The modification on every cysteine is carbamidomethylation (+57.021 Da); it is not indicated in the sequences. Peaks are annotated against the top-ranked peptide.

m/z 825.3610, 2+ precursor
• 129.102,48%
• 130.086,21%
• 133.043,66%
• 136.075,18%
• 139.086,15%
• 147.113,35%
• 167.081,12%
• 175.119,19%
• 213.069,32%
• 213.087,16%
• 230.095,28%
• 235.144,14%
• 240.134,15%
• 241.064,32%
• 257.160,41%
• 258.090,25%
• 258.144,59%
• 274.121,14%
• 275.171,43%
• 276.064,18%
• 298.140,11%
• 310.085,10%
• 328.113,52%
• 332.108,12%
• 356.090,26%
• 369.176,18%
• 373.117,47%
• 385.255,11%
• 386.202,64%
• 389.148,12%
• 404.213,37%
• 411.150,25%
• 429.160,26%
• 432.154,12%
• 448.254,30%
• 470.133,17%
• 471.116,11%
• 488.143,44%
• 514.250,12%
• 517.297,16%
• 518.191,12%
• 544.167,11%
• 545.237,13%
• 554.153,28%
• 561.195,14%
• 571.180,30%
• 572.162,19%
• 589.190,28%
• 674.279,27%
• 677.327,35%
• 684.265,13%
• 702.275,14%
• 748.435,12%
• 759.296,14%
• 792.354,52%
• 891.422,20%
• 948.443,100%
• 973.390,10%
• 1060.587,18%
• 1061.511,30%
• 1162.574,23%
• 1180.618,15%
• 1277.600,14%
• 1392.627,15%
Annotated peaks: 147.113 is y1; 275.171 is y2; 404.213 is y3; 517.297 is y4; 677.327 is y5; 792.354 is y6; 891.422 is y7; 948.443 is y8; 1162.574 is y10; 1277.600 is y11; 1392.627 is y12; 258.090 is b2; 373.117 is b3; 488.143 is b4; 589.190 is b5; 702.275 is b6; 759.296 is b7; 973.390 is b9; 129.102 is y1-H2O; 130.086 is y1-NH3; 257.160 is y2-H2O; 258.144 is y2-NH3; 386.202 is y3-H2O; 470.133 is b4-H2O; 471.116 is b4-NH3; 571.180 is b5-H2O; 572.162 is b5-NH3; 684.265 is b6-H2O; 133.043 is a1; 230.095 is a2; 561.195 is a5; 674.279 is a6; 213.087 is int PD; 274.121 is int CI; 276.064 is int DC; 328.113 is int PDN(deam); 332.108 is int DN(deam)T; 389.148 is int DCI; 429.160 is int PDN(deam)T; 432.154 is int GVDC; 518.191 is int DCIE
Peptide: CPDN(deam)TLGVDCIEQK - 99%
Mods: deamidation on N4
Calculated mass: 1648.7073 Da
Mass error: +0.1 ppm
Matched intensity: 74%
Bond coverage: 12 of 13
Measured neutral mass: 1648.707 Da

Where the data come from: This one is from Homo sapiens. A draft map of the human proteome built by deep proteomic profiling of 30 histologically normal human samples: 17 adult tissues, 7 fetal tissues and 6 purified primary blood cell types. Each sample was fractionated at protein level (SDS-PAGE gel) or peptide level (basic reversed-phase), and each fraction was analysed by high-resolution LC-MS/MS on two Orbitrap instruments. Proteolysis: trypsin. The spectra were recorded with HCD fragmentation.